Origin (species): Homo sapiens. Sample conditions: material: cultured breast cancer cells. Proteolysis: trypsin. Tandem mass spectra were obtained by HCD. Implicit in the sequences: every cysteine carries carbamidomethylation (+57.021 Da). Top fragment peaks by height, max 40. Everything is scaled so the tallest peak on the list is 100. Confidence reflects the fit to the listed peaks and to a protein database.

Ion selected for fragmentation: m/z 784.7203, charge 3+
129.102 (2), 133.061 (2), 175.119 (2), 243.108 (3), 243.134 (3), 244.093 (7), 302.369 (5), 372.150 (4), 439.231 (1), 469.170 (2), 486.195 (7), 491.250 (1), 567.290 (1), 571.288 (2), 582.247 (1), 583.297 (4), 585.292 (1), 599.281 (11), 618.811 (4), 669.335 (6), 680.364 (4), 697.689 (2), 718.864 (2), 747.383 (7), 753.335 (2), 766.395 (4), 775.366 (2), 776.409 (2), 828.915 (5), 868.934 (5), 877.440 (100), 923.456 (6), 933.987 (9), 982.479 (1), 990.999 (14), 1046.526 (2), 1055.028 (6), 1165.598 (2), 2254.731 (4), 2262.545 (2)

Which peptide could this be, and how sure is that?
{"DQQNLPYGVTPASPSGHSQGRR": "98%"}

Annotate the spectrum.
175.119 y1 | 491.250 y9 2+ | 618.811 y12 2+ | 669.335 y13 2+ | 718.864 y14 2+ | 747.383 y15 2+ | 828.915 y16 2+ | 877.440 y17 2+ | 933.987 y18 2+ | 990.999 y19 2+ | 1055.028 y20 2+ | 244.093 b2 | 372.150 b3 | 486.195 b4 | 599.281 b5 | 868.934 y17-NH3 2+ | 982.479 y19-NH3 2+ | 1046.526 y20-NH3 2+ | 469.170 b4-NH3 | 582.247 b5-NH3 | 243.108 int. QN